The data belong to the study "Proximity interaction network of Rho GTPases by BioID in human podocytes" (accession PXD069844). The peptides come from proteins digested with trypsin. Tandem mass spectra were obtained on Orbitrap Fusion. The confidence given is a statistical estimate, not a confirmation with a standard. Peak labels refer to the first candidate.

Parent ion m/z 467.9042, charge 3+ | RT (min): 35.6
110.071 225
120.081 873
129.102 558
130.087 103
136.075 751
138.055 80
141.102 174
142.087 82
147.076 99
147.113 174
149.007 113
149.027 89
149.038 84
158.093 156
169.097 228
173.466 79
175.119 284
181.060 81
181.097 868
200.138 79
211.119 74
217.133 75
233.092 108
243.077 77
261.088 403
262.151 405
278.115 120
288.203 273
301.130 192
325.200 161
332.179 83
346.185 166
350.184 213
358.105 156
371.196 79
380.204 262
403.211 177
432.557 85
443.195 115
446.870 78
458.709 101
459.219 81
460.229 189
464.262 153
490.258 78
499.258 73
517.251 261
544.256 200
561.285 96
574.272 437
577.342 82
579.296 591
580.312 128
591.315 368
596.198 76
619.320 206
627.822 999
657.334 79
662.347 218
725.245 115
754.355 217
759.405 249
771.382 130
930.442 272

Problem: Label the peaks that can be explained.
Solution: 627.82 is y15²⁺ | 120.08 is immonium F | 579.30 is y14²⁺ | 574.27 is y8 | 175.12 is y1 | 930.44 is y12 | 517.25 is y7 | 460.23 is y6 | 403.21 is y5 | 346.19 is y4 | 325.20 is int(PAR) | 158.09 is y1-NH3 | 217.13 is a2

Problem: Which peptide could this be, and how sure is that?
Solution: FPARPGTTGGGGGGGR
Est. probability: 0.99

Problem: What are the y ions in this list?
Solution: y1, y4, y5, y6, y7, y8, y12, y14 and y15.